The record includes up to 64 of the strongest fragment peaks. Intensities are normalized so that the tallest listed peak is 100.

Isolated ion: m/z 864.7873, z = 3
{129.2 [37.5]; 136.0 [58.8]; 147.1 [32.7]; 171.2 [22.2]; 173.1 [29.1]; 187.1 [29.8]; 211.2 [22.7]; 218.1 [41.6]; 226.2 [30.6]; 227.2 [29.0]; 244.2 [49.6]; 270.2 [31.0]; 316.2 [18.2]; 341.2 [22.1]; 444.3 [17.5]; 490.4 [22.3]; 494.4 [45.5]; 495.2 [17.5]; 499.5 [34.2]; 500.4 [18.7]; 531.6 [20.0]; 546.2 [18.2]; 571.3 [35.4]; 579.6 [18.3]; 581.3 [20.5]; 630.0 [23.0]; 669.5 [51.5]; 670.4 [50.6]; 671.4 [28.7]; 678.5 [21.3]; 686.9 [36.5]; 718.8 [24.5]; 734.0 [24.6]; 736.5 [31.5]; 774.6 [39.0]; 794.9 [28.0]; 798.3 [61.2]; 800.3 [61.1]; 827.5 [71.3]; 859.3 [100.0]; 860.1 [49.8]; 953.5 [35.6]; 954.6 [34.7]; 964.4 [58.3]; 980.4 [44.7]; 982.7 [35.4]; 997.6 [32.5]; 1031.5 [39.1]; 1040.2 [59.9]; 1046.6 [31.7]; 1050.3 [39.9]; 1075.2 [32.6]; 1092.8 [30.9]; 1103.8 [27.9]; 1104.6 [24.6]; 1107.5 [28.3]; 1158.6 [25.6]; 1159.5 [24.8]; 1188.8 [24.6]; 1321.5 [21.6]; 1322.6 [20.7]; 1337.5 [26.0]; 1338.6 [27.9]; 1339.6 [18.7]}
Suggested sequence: ISADKDTQEGIITIQKELDFEAK
How sure: near certain
Modified residues: none
Chemical formula: C113H186N28O41
Theoretical neutral mass: 2591.3330 Da
Precursor mass error: +2.7 ppm
Matched intensity: 27%
Bond coverage: 9 of 22
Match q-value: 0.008
Taxon: Mus musculus
Measured neutral mass: 2591.340 Da
Order not fixed by the main ion series: I1-D4, K5-I11, K16-D19, F20-E21
Fragment annotation:
{129.2 [37.5] "y1-H2O"; 136.0 [58.8] "unassigned"; 147.1 [32.7] "y1"; 171.2 [22.2] "unassigned"; 173.1 [29.1] "a2"; 187.1 [29.8] "unassigned"; 211.2 [22.7] "unassigned"; 218.1 [41.6] "y2"; 226.2 [30.6] "unassigned"; 227.2 [29.0] "unassigned"; 244.2 [49.6] "a3"; 270.2 [31.0] "unassigned"; 316.2 [18.2] "unassigned"; 341.2 [22.1] "unassigned"; 444.3 [17.5] "unassigned"; 490.4 [22.3] "y8++"; 494.4 [45.5] "y4"; 495.2 [17.5] "y4 isotope"; 499.5 [34.2] "unassigned"; 500.4 [18.7] "unassigned"; 531.6 [20.0] "unassigned"; 546.2 [18.2] "unassigned"; 571.3 [35.4] "unassigned"; 579.6 [18.3] "b11++"; 581.3 [20.5] "unassigned"; 630.0 [23.0] "unassigned"; 669.5 [51.5] "unassigned"; 670.4 [50.6] "unassigned"; 671.4 [28.7] "unassigned"; 678.5 [21.3] "unassigned"; 686.9 [36.5] "b13++"; 718.8 [24.5] "unassigned"; 734.0 [24.6] "unassigned"; 736.5 [31.5] "unassigned"; 774.6 [39.0] "y13++ or y20+++"; 794.9 [28.0] "unassigned"; 798.3 [61.2] "y21+++ or b15-H2O++"; 800.3 [61.1] "unassigned"; 827.5 [71.3] "unassigned"; 859.3 [100.0] "unassigned"; 860.1 [49.8] "unassigned"; 953.5 [35.6] "unassigned"; 954.6 [34.7] "unassigned"; 964.4 [58.3] "unassigned"; 980.4 [44.7] "unassigned"; 982.7 [35.4] "unassigned"; 997.6 [32.5] "unassigned"; 1031.5 [39.1] "unassigned"; 1040.2 [59.9] "unassigned"; 1046.6 [31.7] "unassigned"; 1050.3 [39.9] "b19++"; 1075.2 [32.6] "unassigned"; 1092.8 [30.9] "unassigned"; 1103.8 [27.9] "y19++"; 1104.6 [24.6] "unassigned"; 1107.5 [28.3] "y9"; 1158.6 [25.6] "b11"; 1159.5 [24.8] "unassigned"; 1188.8 [24.6] "unassigned"; 1321.5 [21.6] "y11"; 1322.6 [20.7] "y11 isotope"; 1337.5 [26.0] "unassigned"; 1338.6 [27.9] "unassigned"; 1339.6 [18.7] "unassigned"}

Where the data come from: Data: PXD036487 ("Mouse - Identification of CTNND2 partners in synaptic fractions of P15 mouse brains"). organism=Mus musculus. Sample details: strain: Swiss; material: brain synaptic membrane fraction; time: postnatal day 15. The proteins had been digested by trypsin. These are HCD spectra acquired on Orbitrap Fusion. Fragment m/z values are accurate only to about 0.5.